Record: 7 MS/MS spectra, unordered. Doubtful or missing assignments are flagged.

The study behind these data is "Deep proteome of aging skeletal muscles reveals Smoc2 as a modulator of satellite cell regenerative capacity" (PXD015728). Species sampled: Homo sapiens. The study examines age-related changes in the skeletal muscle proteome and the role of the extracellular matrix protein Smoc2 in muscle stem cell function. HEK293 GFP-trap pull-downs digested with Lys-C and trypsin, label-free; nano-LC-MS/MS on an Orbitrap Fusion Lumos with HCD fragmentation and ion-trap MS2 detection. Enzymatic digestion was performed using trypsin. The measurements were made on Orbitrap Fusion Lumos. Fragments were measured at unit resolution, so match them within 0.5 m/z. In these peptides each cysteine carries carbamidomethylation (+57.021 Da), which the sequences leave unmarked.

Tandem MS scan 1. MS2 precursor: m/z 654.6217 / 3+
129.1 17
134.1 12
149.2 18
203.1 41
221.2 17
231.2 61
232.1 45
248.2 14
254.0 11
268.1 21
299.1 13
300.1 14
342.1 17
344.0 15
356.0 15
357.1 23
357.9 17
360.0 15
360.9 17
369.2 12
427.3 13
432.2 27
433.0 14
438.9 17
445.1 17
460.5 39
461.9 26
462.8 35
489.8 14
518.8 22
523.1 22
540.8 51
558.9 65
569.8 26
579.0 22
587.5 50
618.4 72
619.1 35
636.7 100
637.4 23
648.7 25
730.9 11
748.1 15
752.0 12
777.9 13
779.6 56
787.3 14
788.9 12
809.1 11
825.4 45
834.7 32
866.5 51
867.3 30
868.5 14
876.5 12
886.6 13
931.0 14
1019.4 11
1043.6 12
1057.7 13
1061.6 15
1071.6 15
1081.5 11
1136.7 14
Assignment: TESSPSEASQHSM[Oxidation]QSPQK
Match confidence: probable
Share of listed intensity explained: 23%
Taxon: Homo sapiens
Ions assigned: 730.9 y13++, 779.6 y14++, 866.5 y16++, 931.0 y17++, 231.2 b2+, 876.5 b9+, 438.9 b9++, 129.1 y1-H2O+, 300.1 b3-H2O+, 203.1 a2+, 587.5 y5+ or y10++, 648.7 prec-H2O+++

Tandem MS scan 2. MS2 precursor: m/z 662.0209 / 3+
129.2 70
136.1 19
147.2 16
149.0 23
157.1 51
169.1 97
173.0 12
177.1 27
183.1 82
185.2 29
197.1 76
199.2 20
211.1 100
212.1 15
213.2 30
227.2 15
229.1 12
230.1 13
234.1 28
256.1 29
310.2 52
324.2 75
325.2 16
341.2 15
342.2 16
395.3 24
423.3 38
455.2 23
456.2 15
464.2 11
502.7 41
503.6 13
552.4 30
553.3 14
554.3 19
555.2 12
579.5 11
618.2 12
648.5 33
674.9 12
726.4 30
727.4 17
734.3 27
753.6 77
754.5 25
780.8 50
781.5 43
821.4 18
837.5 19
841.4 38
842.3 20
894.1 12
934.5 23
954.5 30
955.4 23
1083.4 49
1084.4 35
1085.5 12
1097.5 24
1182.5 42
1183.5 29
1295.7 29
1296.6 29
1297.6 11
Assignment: KPFNQSSSLSSLRELYK
Match confidence: probable
Share of listed intensity explained: 17%
Taxon: Homo sapiens
Ions assigned: 147.2 y1+, 310.2 y2+, 423.3 y3+, 552.4 y4+, 821.4 y6+, 395.3 b7++, 781.5 b14++, 129.2 y1-H2O+, 136.1 imm(Y), 553.3 y4+ 13C

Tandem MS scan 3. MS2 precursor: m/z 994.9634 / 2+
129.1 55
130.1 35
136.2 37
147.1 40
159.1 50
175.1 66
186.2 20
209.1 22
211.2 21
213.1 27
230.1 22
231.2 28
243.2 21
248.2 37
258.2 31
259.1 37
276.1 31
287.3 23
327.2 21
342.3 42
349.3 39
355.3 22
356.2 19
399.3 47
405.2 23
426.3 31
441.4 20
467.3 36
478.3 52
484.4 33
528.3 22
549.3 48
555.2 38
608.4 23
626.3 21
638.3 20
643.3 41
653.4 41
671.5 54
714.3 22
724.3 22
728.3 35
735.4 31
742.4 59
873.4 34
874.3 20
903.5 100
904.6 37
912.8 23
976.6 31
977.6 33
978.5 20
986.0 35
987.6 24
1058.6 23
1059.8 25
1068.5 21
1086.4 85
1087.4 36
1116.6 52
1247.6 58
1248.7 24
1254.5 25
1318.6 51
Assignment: EEFQHAMGGVPAWAETTK
Match confidence: secure
Share of listed intensity explained: 53%
Taxon: Homo sapiens
Ions assigned: 147.1 y1+, 248.2 y2+, 349.3 y3+, 478.3 y4+, 549.3 y5+, 735.4 y6+, 903.5 y8+, 1116.6 y11+, 1247.6 y12+, 1318.6 y13+, 728.3 y14++, 259.1 b2+, 742.4 b6+, 873.4 b7+, 987.6 b9+, 1086.4 b10+, 1254.5 b12+, 129.1 y1-H2O+, 230.1 y2-H2O+, 724.3 b6-H2O+, 1068.5 b10-H2O+, 714.3 a6+, 231.2 a2+ or y2-NH3+, 986.0 prec-H2O++, 159.1 imm(W), 874.3 b7+ 13C, 904.6 y8+ 13C, 1087.4 b10+ 13C, 1248.7 y12+ 13C

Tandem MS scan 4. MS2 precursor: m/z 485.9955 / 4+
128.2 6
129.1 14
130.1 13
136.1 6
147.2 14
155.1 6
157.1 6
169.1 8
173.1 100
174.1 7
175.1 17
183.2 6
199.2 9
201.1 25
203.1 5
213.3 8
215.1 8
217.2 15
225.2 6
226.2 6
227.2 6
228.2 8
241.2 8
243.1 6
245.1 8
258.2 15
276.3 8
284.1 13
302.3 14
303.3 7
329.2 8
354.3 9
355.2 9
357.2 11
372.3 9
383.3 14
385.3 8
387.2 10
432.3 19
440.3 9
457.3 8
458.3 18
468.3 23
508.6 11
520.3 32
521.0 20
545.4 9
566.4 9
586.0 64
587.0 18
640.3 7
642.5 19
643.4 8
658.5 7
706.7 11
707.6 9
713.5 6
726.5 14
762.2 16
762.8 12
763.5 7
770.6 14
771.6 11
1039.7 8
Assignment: [Acetyl]-MAALVVSGAAEQGGRDGPGR
Match confidence: probable
Share of listed intensity explained: 15%
Taxon: Homo sapiens
Ions assigned: 175.1 y1+, 245.1 b2+, 457.3 b10++, 640.3 y6-NH3+, 227.2 b2-H2O+, 217.2 a2+, 586.0 y12++ or b12++

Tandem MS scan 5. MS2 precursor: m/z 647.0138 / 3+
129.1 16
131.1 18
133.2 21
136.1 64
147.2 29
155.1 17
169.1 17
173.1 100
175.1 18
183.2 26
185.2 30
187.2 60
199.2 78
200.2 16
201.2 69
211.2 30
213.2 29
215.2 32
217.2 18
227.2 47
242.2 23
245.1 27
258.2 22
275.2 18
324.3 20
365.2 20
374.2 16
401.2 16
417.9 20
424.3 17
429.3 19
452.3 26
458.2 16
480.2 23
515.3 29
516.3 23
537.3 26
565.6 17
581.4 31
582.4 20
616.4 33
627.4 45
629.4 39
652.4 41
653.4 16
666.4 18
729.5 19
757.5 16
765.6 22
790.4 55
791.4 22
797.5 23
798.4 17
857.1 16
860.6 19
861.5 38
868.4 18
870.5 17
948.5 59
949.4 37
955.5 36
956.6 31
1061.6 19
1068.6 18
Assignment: LLPLLQEALSAYFDSMK
Match confidence: secure
Share of listed intensity explained: 34%
Taxon: Homo sapiens
Ions assigned: 147.2 y1+, 365.2 y3+, 183.2 y3++, 480.2 y4+, 627.4 y5+, 790.4 y6+, 861.5 y7+, 948.5 y8+, 1061.6 y9+, 857.1 y15++, 227.2 b2+, 324.3 b3+, 860.6 b8-H2O+, 199.2 a2+, 136.1 imm(Y), 791.4 y6+ 13C, 949.4 y8+ 13C

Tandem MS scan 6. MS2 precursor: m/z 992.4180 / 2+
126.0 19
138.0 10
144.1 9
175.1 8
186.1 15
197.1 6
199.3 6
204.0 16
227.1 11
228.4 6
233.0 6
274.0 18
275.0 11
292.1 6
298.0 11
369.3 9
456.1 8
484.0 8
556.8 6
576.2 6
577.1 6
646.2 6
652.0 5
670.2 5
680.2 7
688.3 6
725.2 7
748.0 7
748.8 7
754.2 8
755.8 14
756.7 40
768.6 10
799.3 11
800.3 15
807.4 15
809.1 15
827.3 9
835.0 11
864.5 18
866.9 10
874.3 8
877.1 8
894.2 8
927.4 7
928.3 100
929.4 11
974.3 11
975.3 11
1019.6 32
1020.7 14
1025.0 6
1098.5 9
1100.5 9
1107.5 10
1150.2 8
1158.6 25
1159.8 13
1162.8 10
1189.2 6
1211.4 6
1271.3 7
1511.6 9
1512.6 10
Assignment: not identified

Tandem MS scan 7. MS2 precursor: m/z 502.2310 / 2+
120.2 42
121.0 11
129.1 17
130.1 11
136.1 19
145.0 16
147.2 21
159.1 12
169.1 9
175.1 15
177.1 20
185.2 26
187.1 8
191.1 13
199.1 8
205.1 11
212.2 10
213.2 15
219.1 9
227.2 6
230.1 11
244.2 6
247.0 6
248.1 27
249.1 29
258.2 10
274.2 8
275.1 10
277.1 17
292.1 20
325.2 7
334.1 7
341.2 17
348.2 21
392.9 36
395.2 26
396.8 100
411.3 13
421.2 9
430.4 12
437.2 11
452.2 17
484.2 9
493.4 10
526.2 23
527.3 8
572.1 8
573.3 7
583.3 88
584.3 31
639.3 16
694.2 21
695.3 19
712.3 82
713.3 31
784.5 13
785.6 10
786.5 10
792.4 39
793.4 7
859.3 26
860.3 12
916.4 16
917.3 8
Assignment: SGFEGMFTK
Match confidence: secure
Share of listed intensity explained: 45%
Taxon: Homo sapiens
Ions assigned: 147.2 y1+, 248.1 y2+, 395.2 y3+, 526.2 y4+, 583.3 y5+, 712.3 y6+, 859.3 y7+, 430.4 y7++, 916.4 y8+, 145.0 b2+, 292.1 b3+, 421.2 b4+, 129.1 y1-H2O+, 230.1 y2-H2O+, 274.2 b3-H2O+, 493.4 prec-H2O++, 120.2 imm(F), 527.3 y4+ 13C, 584.3 y5+ 13C, 713.3 y6+ 13C, 860.3 y7+ 13C, 917.3 y8+ 13C